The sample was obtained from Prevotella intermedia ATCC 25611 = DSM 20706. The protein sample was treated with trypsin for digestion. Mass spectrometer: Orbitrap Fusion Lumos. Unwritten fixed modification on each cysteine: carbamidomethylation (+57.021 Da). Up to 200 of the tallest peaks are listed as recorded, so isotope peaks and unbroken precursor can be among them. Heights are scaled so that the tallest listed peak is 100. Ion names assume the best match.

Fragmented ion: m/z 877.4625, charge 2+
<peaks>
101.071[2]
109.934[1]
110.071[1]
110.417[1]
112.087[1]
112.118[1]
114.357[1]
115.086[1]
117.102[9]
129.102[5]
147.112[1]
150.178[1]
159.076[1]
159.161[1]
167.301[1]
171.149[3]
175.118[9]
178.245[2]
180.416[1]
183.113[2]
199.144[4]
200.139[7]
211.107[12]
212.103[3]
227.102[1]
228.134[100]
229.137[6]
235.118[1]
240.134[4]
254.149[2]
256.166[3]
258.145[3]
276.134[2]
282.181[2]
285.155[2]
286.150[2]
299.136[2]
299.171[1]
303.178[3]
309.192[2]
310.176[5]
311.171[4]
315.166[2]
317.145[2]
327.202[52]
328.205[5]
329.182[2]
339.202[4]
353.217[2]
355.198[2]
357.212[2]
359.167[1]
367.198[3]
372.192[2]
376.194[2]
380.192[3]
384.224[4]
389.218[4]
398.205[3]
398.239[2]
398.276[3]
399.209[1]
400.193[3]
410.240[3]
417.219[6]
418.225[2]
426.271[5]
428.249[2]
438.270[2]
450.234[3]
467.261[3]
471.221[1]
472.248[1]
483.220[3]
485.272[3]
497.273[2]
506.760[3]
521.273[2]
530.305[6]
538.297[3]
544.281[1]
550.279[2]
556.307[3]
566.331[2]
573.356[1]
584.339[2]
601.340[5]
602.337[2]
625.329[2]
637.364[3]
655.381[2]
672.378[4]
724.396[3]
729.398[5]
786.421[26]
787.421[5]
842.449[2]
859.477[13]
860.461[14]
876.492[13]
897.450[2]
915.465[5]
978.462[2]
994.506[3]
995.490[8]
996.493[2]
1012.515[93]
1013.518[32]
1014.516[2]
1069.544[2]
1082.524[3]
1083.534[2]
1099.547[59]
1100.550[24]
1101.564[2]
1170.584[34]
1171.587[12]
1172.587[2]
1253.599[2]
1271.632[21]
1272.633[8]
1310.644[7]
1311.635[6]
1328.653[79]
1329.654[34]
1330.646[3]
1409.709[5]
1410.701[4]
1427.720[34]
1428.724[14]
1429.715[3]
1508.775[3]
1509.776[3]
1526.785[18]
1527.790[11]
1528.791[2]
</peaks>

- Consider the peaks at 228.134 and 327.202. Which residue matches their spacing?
  The separation is 99.068, consistent with valine (V) at residue mass 99.068.

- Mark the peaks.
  [(101.071, "immonium Q"), (112.087, "immonium R-NH3"), (159.076, "internal GT"), (171.149, "internal VV-CO"), (175.118, "y1"), (199.144, "internal VV"), (200.139, "a2"), (211.107, "b2-NH3"), (227.102, "internal PE"), (228.134, "b2"), (229.137, "b2 isotope"), (240.134, "internal VGT-H2O"), (256.166, "internal VVG"), (258.145, "internal VGT"), (286.150, "y2-NH3"), (299.171, "internal ALN"), (303.178, "y2"), (309.192, "b3-H2O"), (310.176, "b3-NH3"), (317.145, "internal GTAS"), (327.202, "b3"), (328.205, "b3 isotope"), (329.182, "internal VGTA"), (357.212, "internal VVGT"), (384.224, "internal QVVG"), (398.276, "a4"), (399.209, "y3-H2O"), (400.193, "y3-NH3"), (417.219, "y3"), (418.225, "y3 isotope"), (426.271, "b4"), (483.220, "internal PEGGAA"), (506.760, "y10(2+)"), (530.305, "y4"), (550.279, "y11(2+)"), (566.331, "b6-H2O"), (584.339, "b6"), (601.340, "y5"), (637.364, "b7-H2O"), (655.381, "b7"), (672.378, "y6"), (724.396, "b8-H2O"), (729.398, "y7"), (786.421, "y8"), (787.421, "y8 isotope"), (897.450, "y9-H2O"), (915.465, "y9"), (994.506, "y10-H2O"), (995.490, "y10-NH3"), (996.493, "y10-NH3 isotope"), (1012.515, "y10"), (1013.518, "y10 isotope"), (1014.516, "y10 2nd isotope"), (1082.524, "y11-NH3"), (1083.534, "y11-NH3 isotope"), (1099.547, "y11"), (1100.550, "y11 isotope"), (1170.584, "y12"), (1171.587, "y12 isotope"), (1172.587, "y12 2nd isotope"), (1271.632, "y13"), (1272.633, "y13 isotope"), (1310.644, "y14-H2O"), (1328.653, "y14"), (1329.654, "y14 isotope"), (1409.709, "y15-H2O"), (1410.701, "y15-H2O isotope"), (1427.720, "y15"), (1428.724, "y15 isotope"), (1429.715, "y15 2nd isotope"), (1508.775, "y16-H2O"), (1509.776, "y16-NH3"), (1526.785, "y16"), (1527.790, "y16 isotope"), (1528.791, "y16 2nd isotope")]

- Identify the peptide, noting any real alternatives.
  VQVVGTASPEGGAALNQR, secure, 99%

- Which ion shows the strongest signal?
  m/z 228.134 is assigned as b2, that is, the first 2 residues (VQ), charge 1+.

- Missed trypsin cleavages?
  Count: 0.

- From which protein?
  OmpA family protein (CTM50_12445, A0A2D3NE96), residues 307 to 324; number of other genes with the same peptide: 7.